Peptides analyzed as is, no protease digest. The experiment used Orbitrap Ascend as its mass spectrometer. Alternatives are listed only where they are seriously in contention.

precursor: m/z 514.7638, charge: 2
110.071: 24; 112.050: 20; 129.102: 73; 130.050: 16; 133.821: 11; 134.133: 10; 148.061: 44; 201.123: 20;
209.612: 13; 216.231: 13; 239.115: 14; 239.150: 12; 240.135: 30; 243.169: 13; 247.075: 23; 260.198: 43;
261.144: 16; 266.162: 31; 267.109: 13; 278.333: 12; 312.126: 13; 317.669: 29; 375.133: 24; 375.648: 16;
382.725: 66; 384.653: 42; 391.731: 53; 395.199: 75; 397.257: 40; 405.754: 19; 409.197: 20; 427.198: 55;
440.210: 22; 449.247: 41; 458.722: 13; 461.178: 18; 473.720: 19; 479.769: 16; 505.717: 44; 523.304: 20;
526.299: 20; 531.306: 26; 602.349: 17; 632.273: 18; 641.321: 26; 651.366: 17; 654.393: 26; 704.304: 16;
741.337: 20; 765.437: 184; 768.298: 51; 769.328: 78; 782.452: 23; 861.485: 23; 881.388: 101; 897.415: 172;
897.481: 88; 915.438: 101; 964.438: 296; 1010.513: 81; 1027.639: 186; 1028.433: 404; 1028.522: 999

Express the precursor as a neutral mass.
The calculation (m/z − 1.00728) × 2 returns 1027.513 Da.

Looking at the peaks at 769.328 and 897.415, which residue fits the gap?
Difference 128.087, in line with lysine (K) (residue mass 128.095).

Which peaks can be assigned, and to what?
m/z 110.071: immonium H
m/z 243.169: y_2-NH3
m/z 247.075: b_2
m/z 260.198: y_2
m/z 375.133: b_3
m/z 382.725: y_6-H2O++
m/z 391.731: y_6++
m/z 397.257: y_3
m/z 440.210: b_7-H2O++
m/z 449.247: y_7++
m/z 526.299: y_4
m/z 632.273: b_5
m/z 654.393: y_5
m/z 741.337: a_6
m/z 769.328: b_6
m/z 782.452: y_6
m/z 897.415: b_7
m/z 897.481: y_7
m/z 1028.522: parent

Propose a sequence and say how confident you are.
{"MDQKEHKL": "99%"}

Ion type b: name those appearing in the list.
b2, b3, b5, b6 and b7.

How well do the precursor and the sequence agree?
Theory gives m/z 514.7633; the error is then +1.0 ppm.

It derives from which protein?
Heterogeneous nuclear ribonucleoprotein D0 (HNRNPD, Q14103), residues 155 to 162.

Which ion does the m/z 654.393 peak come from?
The peak at m/z 654.393 is assigned to y_5, which represents the last 5 residues (KEHKL), charge 1+.